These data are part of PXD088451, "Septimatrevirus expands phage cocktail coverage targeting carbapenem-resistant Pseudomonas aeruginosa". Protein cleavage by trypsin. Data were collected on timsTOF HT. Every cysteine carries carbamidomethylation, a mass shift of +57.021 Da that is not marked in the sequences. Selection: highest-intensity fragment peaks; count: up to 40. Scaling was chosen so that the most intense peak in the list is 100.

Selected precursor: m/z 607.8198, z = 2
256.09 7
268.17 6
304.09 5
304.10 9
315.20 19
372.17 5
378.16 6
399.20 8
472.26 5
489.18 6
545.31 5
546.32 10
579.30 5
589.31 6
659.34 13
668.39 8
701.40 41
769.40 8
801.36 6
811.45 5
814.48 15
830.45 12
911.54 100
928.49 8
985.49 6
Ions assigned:
b3: 304.10
y3: 315.20
y5: 545.31
y7: 701.40
b8: 801.36
y8: 814.48
y9: 911.54
Peptide: MGDPLGVMVPAK
Est. probability: 99%
Other candidates: none
Modifications: none; Precursor error: +4.2 ppm; Cleavages seen: 6 of 11; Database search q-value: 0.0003; Precursor neutral mass: 1213.625 Da; Stretches of unproven order: M1-D3, G6-V7, P10-K12